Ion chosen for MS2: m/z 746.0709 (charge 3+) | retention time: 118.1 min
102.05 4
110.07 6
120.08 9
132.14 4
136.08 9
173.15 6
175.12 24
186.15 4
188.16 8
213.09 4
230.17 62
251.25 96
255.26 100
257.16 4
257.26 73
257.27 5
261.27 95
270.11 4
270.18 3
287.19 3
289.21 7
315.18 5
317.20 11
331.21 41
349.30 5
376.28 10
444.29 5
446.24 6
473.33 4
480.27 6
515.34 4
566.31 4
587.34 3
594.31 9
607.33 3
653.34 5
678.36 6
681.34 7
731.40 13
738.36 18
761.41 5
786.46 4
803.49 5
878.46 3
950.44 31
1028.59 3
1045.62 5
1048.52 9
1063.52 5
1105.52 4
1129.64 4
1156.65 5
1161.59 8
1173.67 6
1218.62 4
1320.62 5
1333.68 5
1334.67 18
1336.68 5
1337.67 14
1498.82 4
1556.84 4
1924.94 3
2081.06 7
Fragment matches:
175.12 → y1+
331.21 → y3+
446.24 → y4+
803.49 → y5+
1045.62 → y7+
1173.67 → y8+
587.34 → y8++
1498.82 → y11+
317.20 → b1+
480.27 → b2+
594.31 → b3+
681.34 → b4+
738.36 → b5+
950.44 → b7+
1063.52 → b8+
1320.62 → b10+
257.16 → y2-NH3+
786.46 → y5-NH3+
1028.59 → y7-NH3+
1156.65 → y8-NH3+
289.21 → a1+
566.31 → a3+
653.34 → a4+
270.11 → internal-GPD
102.05 → immonium E
136.08 → immonium Y
230.17 → whole tag
Likeliest peptide: [TMT6plex]-SYNSGPDLQEIK[TMT6plex]DGVR (secure, 99%)
Modifications: a TMT 6/10/11-plex tag on the N-terminus and a TMT 6/10/11-plex tag on K12; Molecular formula: C91[13C]8H160N24[15N]2O32; Calculated monoisotopic mass: 2235.1901 Da; Mass error: +0.3 ppm

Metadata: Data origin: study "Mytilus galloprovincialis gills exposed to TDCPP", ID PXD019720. The sample was obtained from Mytilus galloprovincialis. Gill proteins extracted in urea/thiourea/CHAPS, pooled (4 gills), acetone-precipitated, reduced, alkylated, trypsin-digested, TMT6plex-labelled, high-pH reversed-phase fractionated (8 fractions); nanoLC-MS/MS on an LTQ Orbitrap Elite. The sample: run type: fraction series; material: gills; mixed conditions: control, solvent control (acetone) and TDCPP 10 µg/L at 7 and 28 days; extract: high pH reversed-phase peptide fraction; fraction: fraction 4. enzyme=trypsin. Instrument | LTQ Orbitrap Elite.